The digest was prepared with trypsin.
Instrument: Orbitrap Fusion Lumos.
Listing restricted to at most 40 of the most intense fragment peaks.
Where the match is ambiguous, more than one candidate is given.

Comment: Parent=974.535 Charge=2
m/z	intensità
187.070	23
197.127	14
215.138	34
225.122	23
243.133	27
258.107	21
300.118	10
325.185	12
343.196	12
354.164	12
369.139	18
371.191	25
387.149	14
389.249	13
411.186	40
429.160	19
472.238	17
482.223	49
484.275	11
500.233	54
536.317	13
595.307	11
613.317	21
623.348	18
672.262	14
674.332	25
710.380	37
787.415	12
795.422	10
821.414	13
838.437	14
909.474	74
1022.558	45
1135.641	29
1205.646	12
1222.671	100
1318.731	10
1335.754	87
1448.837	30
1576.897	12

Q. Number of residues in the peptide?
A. Residues: 18.

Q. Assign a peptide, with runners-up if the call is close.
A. ELEGAIISLIAQSSFNKK (99%)

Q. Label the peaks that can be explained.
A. 187.070 (EG internal); 215.138 (a2+); 225.122 (b2-H2O+); 243.133 (b2+); 258.107 (EGA internal); 354.164 (b3-H2O+); 371.191 (LEGA internal); 389.249 (y3+); 411.186 (b4-H2O+); 472.238 (a5+); 482.223 (b5-H2O+); 500.233 (b5+); 536.317 (y4+); 595.307 (b6-H2O+); 613.317 (b6+); 623.348 (y5+); 710.380 (y6+); 795.422 (b8-H2O+); 821.414 (y7-NH3+); 838.437 (y7+); 909.474 (y8+); 1022.558 (y9+); 1135.641 (y10+); 1205.646 (y11-NH3+); 1222.671 (y11+); 1318.731 (y12-NH3+); 1335.754 (y12+); 1448.837 (y13+); 1576.897 (y15+)

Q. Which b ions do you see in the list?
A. b2, b5 and b6.

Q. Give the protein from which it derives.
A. Chromosomal replication initiator protein DnaA (dnaA, A5FP28), residues 343 to 360.